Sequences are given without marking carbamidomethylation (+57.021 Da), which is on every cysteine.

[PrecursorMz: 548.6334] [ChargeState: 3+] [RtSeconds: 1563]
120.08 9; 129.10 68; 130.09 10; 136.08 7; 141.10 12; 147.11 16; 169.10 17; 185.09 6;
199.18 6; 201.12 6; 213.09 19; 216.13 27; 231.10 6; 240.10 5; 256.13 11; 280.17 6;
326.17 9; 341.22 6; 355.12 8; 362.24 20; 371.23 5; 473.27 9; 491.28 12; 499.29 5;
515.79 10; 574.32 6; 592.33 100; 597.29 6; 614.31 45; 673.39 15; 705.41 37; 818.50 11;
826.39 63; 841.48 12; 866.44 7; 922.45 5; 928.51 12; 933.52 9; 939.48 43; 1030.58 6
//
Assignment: KIEQDPDLITESKK (almost certain)
Modified residues: none
Elemental formula: C71H122N18O26
Calculated mass: 1642.8778 Da
Share of listed intensity explained: 80%
Bonds covered: 10 of 13
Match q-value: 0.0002
Protein match: Envoplakin a (evpla, A0A671YGU6)
Protein positions: 1114-1127
Measured neutral mass: 1642.878 Da
Residues whose order the peaks leave open: K1-E3, S12-K13
Annotated peaks:
592.33  y5
129.10  y1-H2O
826.39  b7
614.31  b5
939.48  b8
705.41  y6
216.13  int(SK)
362.24  y3
213.09  int(DP)
147.11  y1
491.28  y4
818.50  y7
515.79  y9^2
130.09  y1-NH3
473.27  y4-H2O
326.17  int(PDL)
933.52  y8
185.09  int(DP-CO)
231.10  int(TE)
597.29  b5-NH3
1030.58  y9
574.32  y5-H2O
499.29  b4
922.45  b8-NH3
371.23  b3

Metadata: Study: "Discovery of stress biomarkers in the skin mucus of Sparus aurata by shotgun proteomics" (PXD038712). Species sampled: Sparus aurata. Recorded for this sample: material: skin mucus; treatment: hypoxia. Proteolysis: trypsin. Instrument for these spectra: Q Exactive.